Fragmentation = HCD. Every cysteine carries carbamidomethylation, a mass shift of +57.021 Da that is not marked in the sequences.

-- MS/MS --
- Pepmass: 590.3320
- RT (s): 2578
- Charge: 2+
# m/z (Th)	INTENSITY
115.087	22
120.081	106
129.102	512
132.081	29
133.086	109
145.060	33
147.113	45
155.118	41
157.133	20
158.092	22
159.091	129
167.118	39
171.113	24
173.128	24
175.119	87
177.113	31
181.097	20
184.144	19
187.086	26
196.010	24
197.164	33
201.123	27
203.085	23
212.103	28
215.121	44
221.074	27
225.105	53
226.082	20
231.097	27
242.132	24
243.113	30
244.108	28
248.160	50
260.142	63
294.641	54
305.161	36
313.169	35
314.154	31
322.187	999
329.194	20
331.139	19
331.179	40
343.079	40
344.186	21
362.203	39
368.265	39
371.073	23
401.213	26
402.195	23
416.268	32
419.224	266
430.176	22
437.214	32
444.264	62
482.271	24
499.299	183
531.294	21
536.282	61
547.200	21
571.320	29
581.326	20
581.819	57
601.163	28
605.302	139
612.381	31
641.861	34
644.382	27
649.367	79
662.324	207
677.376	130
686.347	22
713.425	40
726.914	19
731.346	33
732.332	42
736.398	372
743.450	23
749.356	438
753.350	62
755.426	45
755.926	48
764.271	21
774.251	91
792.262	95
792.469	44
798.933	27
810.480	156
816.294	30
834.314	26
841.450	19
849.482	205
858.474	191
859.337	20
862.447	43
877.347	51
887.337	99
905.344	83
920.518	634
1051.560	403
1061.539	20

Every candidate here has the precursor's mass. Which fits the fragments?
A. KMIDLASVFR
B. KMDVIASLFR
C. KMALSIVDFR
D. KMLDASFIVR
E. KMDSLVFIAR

The answer is KMALSIVDFR, option C. Ion types: b and y; matched: 6 for A, 6 for B, 16 for C, 4 for D and 4 for E.

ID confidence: very strong
Ion assignments: y2+ (322.187) | y8+ (920.518) | y9+ (1051.560) | y6+ (736.398) | y7+ (849.482) | b8+ (858.474) | imm(F) (120.081) | y1+ (175.119) | y5+ (649.367) | b2+ (260.142) | b4+ (444.264) | y4+ (536.282) | p-NH3++ (581.819) | b3+ (331.179) | y2-NH3+ (305.161) | b3-H2O+ (313.169) | y3+ (437.214) | a4+ (416.268) | b3-NH3+ (314.154) | b2-NH3+ (243.113) | LS internal (201.123) | b6+ (644.382) | LS-CO internal (173.128) | b2-H2O+ (242.132) | b7+ (743.450) | MA internal (203.085) | y1-NH3+ (158.092) | b5+ (531.294) | p-H2O++ (581.326) | b8-NH3+ (841.450)